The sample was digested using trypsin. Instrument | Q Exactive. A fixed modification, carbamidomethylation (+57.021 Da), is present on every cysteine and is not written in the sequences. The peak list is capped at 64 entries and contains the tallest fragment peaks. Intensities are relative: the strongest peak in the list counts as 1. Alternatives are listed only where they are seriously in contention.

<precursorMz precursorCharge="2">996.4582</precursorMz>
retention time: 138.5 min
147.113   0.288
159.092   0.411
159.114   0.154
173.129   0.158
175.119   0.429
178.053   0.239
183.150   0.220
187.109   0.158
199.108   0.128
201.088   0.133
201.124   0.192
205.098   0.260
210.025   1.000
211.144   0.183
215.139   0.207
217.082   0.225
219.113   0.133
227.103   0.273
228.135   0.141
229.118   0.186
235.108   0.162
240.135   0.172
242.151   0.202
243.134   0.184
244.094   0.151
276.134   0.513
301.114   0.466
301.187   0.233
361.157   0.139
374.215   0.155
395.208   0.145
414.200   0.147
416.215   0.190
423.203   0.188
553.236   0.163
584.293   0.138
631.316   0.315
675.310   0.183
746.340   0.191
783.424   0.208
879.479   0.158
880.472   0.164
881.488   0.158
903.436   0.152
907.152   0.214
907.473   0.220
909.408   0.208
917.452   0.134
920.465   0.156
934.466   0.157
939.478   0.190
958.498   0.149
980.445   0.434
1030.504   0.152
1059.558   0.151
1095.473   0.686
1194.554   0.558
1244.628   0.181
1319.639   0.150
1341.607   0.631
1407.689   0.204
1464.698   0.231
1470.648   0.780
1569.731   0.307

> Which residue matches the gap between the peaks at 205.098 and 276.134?
The interval measures 71.036 and matches alanine (A), residue mass 71.037.

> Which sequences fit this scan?
GFAFVEFVDAYDAGEAQR
Chance of being right: 99%

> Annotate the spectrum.
175.119 = y1 | 374.215 = y3 | 631.316 = y6 | 746.340 = y7 | 909.408 = y8 | 980.445 = y9 | 1095.473 = y10 | 1341.607 = y12 | 1470.648 = y13 | 1569.731 = y14 | 205.098 = b2 | 276.134 = b3 | 423.203 = b4 | 395.208 = a4 | 244.094 = int(DAG)

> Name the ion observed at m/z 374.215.
The ion observed at m/z 374.215 is y3. It represents the last 3 residues (AQR), charge 1+.